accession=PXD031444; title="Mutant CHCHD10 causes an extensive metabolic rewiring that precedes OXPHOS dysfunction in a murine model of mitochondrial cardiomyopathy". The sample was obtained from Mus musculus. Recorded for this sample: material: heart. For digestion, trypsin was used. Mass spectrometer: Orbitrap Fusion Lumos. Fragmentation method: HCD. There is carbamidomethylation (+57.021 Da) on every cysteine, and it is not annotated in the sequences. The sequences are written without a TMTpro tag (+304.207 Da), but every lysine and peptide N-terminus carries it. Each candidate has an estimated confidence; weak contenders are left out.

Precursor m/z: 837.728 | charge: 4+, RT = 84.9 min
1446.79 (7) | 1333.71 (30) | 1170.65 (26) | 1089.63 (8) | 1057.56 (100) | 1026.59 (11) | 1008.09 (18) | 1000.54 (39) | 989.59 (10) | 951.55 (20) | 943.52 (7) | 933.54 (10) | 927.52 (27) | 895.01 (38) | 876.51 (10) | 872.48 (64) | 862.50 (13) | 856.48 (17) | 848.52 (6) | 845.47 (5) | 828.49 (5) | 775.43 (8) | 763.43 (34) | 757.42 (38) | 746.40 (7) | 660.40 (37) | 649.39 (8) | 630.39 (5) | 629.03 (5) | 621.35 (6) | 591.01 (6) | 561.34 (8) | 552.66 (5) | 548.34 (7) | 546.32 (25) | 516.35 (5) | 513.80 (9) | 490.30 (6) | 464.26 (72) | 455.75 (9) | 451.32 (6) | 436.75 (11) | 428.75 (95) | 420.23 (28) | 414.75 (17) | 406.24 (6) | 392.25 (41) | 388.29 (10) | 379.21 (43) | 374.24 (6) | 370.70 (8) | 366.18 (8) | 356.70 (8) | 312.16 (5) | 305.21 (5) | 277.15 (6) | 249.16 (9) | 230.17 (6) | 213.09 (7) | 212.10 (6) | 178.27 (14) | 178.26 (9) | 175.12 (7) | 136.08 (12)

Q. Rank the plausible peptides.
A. {"SPGPNVAVNTKDIIYIGGAPDVATLTR": 0.99}

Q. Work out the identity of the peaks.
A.
  136.08 imm Y
  175.12 y1+
  212.10 internal PN
  213.09 internal PD
  249.16 internal IY-CO
  277.15 internal IY
  305.21 intact tag
  312.16 internal PDV
  366.18 internal PGPN
  379.21 y7-H2O++
  392.25 b1+
  436.75 y8++
  490.30 y4+
  546.32 b3+
  548.34 internal KD
  561.34 y5+
  649.39 internal TKD
  660.40 y6+
  757.42 b5+
  763.43 internal NTKD
  775.43 y7+
  828.49 b11-H2O++
  856.48 b6+
  872.48 y8+
  895.01 b12++
  927.52 b7+
  943.52 y9+
  951.55 b13++
  1000.54 y10+
  1008.09 b14++
  1026.59 b8+
  1057.56 y11+
  1089.63 b15++
  1170.65 y12+
  1333.71 y13+
  1446.79 y14+

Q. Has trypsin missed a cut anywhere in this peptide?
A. Total missed: 1 (after K11).

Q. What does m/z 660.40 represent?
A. The ion y6+ accounts for m/z 660.40: the last 6 residues (VATLTR), charge 1+.

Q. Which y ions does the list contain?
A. y1, y4, y5, y6, y7, y8, y9, y10, y11, y12, y13 and y14.

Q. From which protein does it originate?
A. Basement membrane-specific heparan sulfate proteoglycan core protein (Hspg2, Q05793), residues 3635 to 3661.